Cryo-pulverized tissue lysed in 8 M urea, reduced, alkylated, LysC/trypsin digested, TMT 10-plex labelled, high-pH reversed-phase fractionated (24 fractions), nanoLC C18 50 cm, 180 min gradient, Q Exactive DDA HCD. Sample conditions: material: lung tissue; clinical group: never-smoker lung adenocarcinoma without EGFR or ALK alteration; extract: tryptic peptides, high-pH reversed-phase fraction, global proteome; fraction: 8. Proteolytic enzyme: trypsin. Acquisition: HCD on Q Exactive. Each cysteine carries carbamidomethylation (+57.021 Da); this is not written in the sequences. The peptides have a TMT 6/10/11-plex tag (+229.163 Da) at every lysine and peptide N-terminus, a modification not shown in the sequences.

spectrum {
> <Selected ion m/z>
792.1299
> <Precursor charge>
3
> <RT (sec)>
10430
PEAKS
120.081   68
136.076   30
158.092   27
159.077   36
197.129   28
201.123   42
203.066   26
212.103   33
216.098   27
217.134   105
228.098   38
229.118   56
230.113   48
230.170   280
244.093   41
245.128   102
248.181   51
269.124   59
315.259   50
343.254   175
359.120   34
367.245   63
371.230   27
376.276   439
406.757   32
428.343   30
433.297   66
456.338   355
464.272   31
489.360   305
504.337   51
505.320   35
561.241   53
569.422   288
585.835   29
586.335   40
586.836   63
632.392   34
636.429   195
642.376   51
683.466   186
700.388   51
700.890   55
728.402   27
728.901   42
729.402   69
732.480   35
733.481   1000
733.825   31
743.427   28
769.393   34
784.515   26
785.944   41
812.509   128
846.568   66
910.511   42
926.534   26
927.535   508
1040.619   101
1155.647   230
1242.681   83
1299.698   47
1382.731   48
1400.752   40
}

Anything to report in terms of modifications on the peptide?
No, nothing to report.

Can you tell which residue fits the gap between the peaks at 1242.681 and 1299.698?
The two peaks differ by 57.017; this matches glycine (G), residue mass 57.021.

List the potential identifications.
LIINEDLDSGTQIPFIK
Confidence: 0.90

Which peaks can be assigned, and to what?
376.28 y1 | 489.36 y2 | 636.43 y3 | 733.48 y4 | 367.25 y4++ | 846.57 y5 | 343.25 b1 | 456.34 b2 | 569.42 b3 | 683.47 b4 | 812.51 b5 | 927.54 b6 | 1040.62 b7 | 1155.65 b8 | 1242.68 b9 | 1299.70 b10 | 1400.75 b11 | 910.51 b6-NH3 | 1382.73 b11-H2O | 315.26 a1 | 428.34 a2 | 784.52 a5 | 159.08 internal-GT | 201.12 internal-DL-CO | 203.07 internal-DS | 212.10 internal-TQ-H2O | 216.10 internal-NE-CO | 217.13 internal-PF-CO | 229.12 internal-DL | 230.11 internal-TQ | 244.09 internal-NE | 245.13 internal-PF | 359.12 internal-NED | 120.08 immonium F | 230.17 whole tag

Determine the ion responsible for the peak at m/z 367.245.
m/z 367.245 is y4++: the last 4 residues (PFIK), charge 2+.

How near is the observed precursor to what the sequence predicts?
Using the theoretical m/z of 792.1260, one obtains an error of +4.9 ppm.

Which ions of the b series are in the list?
b1, b2, b3, b4, b5, b6, b7, b8, b9, b10 and b11.